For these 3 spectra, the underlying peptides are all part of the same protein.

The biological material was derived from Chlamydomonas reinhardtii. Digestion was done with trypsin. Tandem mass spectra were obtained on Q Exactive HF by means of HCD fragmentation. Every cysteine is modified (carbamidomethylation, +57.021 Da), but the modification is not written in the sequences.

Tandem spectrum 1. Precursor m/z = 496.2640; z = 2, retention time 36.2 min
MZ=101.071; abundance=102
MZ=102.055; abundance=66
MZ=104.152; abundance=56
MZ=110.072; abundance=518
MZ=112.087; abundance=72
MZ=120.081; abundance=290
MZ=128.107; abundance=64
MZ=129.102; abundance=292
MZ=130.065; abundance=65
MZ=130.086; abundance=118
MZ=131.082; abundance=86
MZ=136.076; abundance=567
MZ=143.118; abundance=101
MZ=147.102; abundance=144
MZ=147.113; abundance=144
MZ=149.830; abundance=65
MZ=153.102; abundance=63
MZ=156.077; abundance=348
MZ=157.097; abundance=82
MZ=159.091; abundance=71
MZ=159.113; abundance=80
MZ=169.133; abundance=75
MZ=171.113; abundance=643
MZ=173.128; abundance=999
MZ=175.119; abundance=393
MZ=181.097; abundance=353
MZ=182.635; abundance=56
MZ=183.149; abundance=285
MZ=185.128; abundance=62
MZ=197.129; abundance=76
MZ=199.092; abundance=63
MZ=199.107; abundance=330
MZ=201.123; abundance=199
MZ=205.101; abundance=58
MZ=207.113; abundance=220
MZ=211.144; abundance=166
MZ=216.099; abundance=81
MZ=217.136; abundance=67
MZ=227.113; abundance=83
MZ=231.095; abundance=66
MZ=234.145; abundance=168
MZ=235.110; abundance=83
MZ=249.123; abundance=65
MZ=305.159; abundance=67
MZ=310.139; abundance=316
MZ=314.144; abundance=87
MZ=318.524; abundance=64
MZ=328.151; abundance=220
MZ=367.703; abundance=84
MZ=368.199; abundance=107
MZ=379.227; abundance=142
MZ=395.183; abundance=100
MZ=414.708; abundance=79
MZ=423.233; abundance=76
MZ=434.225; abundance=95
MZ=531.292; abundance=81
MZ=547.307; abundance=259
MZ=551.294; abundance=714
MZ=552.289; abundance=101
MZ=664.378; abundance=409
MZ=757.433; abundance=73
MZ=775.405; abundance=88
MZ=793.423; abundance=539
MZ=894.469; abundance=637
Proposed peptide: PTELGATFR - firm, 99%
Peak identities:
y1	175.12
y3	423.23
y5	551.29
y6	664.38
y7	793.42
y8	894.47
b2	199.11
b3	328.15
y2-17	305.16
y7-18	775.41
b2-18	181.10
b3-18	310.14
a2	171.11
internal TE	231.10
internal TF	249.12
immonium E	102.06
immonium R-17	112.09
immonium F	120.08

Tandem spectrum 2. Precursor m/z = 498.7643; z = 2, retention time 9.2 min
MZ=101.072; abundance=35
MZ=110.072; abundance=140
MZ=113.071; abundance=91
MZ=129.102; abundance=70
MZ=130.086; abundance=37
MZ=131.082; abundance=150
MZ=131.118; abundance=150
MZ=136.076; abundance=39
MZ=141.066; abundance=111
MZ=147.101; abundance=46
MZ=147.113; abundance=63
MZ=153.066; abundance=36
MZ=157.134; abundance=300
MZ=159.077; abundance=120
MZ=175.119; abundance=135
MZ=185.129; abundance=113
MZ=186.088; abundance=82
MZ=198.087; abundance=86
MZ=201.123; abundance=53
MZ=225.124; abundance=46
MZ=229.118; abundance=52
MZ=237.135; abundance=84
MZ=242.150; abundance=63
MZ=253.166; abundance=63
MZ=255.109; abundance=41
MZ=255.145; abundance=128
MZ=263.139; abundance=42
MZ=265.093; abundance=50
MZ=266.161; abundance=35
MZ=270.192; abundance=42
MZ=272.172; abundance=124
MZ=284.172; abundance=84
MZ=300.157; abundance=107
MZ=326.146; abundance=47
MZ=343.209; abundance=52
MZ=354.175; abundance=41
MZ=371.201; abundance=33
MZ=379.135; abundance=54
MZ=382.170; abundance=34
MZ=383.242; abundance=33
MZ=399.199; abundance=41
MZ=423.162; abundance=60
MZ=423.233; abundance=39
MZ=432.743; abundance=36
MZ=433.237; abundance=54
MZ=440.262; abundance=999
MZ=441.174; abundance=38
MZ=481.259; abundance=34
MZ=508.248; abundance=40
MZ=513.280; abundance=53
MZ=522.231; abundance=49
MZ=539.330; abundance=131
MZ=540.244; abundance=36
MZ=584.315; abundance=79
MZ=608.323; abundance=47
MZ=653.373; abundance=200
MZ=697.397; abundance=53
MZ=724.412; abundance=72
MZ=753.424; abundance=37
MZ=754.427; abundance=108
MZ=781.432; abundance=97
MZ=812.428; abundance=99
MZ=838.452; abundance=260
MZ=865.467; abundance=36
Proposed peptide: GTGGANVPAPR - firm, 99%
Peak identities:
y1	175.12
y2	272.17
y3	343.21
y4	440.26
y5	539.33
y6	653.37
y7	724.41
y8	781.43
y9	838.45
b2	159.08
y2-17	255.15
y4-17	423.23
b2-18	141.07
b3-18	198.09
b4-18	255.11
b5-18	326.15
b6-17	441.17
b7-17	540.24
a2	131.08
internal AN	186.09

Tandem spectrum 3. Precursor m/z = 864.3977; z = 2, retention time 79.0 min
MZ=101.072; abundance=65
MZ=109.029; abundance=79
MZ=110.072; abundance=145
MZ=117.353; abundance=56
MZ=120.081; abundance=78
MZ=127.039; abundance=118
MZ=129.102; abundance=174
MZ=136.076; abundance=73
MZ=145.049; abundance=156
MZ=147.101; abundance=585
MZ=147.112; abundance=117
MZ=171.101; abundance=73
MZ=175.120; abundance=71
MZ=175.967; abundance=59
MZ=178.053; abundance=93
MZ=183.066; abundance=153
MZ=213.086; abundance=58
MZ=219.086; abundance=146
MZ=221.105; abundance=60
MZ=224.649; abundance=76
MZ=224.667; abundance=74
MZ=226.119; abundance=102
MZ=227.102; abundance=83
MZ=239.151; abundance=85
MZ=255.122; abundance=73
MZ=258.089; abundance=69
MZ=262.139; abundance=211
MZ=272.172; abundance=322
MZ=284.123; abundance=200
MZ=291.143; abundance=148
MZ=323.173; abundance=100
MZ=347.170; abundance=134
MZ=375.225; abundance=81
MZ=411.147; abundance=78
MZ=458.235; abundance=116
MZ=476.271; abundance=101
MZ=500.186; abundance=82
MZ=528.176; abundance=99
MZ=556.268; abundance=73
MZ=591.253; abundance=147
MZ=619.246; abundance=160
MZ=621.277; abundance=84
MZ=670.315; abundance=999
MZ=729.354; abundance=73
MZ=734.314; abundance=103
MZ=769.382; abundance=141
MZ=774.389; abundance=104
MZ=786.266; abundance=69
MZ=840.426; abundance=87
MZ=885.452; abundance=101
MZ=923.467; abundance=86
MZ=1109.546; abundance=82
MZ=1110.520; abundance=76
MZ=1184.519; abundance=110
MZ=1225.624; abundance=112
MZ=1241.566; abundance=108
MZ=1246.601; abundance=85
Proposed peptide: (-17.03)-QSPDAHADFVNSTLDK - firm, 99%
Peak identities:
y1	147.11
y2	262.14
y3	375.23
y4	476.27
y10	1109.55
y11	1246.60
b4	411.15
b6	619.25
y1-18	129.10
a6	591.25
immonium Q	101.07
immonium H	110.07
immonium F	120.08

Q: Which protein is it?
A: Flagellar associated protein (CHLRE_16g654150v5, A0A2K3CT22).

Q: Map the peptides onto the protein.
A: PTELGATFR (2-10), QSPDAHADFVNSTLDK (48-63), GTGGANVPAPR (472-482).

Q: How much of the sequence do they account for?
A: That is 36 of 699 residues, so 5%.